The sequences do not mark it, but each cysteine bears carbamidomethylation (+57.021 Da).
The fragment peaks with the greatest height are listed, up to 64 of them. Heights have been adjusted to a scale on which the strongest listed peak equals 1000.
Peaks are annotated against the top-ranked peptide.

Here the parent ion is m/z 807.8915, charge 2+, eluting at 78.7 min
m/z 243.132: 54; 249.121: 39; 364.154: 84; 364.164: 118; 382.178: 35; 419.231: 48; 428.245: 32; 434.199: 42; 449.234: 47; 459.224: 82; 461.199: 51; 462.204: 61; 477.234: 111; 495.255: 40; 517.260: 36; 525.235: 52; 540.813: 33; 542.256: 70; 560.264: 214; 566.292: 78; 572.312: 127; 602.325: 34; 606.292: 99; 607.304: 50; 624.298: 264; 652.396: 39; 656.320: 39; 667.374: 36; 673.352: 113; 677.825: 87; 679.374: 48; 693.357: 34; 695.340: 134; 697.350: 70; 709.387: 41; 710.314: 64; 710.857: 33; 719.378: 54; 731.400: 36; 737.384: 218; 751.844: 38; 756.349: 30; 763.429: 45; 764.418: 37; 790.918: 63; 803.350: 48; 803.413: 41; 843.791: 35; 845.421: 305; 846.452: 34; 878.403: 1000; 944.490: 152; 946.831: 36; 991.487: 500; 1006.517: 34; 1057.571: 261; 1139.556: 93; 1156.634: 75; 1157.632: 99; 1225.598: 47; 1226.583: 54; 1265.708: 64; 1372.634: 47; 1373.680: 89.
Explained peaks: b2 243.13 | internal FSF-H2O 364.16 | internal FSF 382.18 | internal SFIA 419.23 | y4 434.20 | b4-H2O 459.22 | b4 477.23 | b5-H2O 606.29 | b5 624.30 | y12-H2O++ 677.83 | a6 709.39 | y6 710.31 | b6-H2O 719.38 | b6 737.38 | y8 878.40 | y9 991.49 | y11 1225.60 | y12 1372.63
First choice: IEFSFIAPFEGSDR (confidence 0.99)
Elemental formula: C75H107N17O23

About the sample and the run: Species: Flavobacterium johnsoniae. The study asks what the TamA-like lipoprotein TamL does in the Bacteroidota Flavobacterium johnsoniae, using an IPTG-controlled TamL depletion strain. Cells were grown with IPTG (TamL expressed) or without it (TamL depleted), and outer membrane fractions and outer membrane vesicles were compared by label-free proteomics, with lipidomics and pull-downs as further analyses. Sample details: medium: CYE medium. The digest was prepared with trypsin. The experiment used timsTOF Pro as its mass spectrometer.